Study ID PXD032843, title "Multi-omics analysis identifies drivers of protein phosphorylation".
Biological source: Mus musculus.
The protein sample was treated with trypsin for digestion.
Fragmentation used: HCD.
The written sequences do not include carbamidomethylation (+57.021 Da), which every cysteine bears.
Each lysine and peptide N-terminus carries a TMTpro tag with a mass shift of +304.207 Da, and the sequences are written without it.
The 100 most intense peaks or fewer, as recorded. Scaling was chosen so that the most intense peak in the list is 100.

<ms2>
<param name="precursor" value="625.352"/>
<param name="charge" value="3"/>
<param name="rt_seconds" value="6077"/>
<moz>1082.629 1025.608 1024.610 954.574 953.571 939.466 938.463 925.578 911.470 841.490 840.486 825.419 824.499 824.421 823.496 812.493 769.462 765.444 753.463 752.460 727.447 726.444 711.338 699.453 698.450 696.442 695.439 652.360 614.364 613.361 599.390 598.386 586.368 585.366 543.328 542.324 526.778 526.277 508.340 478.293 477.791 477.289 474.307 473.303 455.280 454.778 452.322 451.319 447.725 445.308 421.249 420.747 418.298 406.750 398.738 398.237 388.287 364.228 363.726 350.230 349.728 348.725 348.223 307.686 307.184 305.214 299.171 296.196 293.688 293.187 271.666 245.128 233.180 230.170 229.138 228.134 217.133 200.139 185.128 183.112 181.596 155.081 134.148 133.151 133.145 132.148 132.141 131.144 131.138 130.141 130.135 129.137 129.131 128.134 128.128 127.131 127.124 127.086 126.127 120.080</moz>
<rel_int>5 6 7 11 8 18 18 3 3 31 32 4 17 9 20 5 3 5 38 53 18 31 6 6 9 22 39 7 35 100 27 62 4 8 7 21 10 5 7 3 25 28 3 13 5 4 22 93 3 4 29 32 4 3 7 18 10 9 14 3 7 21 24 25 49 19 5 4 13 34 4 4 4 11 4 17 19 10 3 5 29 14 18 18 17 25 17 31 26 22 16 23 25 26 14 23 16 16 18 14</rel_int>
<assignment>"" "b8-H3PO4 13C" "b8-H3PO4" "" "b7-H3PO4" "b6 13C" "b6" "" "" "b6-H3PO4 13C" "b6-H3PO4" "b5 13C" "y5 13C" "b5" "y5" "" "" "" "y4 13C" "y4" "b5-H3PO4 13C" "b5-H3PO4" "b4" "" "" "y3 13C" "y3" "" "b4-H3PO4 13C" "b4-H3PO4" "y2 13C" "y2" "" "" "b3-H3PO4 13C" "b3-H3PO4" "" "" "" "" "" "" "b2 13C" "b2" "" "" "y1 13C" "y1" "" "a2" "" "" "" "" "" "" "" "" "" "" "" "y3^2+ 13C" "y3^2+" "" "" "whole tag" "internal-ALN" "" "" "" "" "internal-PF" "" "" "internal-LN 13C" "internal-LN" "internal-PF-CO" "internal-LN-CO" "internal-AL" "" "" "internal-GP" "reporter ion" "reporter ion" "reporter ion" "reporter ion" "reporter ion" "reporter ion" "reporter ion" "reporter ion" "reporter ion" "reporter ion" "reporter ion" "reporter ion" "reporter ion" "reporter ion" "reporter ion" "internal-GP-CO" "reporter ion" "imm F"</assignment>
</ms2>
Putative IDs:
1. PAS[Phospho]ALNLAGPFK (prob. 99%)
Modifications: phosphorylation on S3
Cleavages seen: 9 of 11
Protein: Synaptopodin-2 (Synpo2, Q91YE8)
Protein positions: 811-822
Species: Mus musculus
Neutral mass: 1873.034 Da